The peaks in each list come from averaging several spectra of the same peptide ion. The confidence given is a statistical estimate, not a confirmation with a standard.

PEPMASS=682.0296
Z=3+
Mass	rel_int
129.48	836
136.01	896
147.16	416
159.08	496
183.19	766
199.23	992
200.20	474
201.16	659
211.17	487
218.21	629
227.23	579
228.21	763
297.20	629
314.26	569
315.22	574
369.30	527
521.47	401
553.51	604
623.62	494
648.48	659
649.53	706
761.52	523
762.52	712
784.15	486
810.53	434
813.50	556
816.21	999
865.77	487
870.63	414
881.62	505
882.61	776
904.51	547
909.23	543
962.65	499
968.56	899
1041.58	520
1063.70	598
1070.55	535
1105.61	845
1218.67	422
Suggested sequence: LNSVSLLVLHGGSM[Oxidation]SISDAK (prob. 0.90)
Theoretical neutral mass: 2043.0670 Da
Cleavages seen: 8 of 19
Species: Zea mays
Order not shown by the fragments: L1-N2, S5-V8, G11-D18
Marked peaks: 816.21 y16^2, 968.56 y10, 1105.61 y11, 228.21 b2, 218.21 y2, 297.20 b3-H2O, 553.51 y11^2, 315.22 b3, 909.23 y18^2, 369.30 y11^3, 865.77 y17^2, 1218.67 y12, 147.16 y1

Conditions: Sampled organism(s): Zea mays. Precursors were fragmented using HCD. Fragment masses are of low resolution, good to about 0.5 m/z.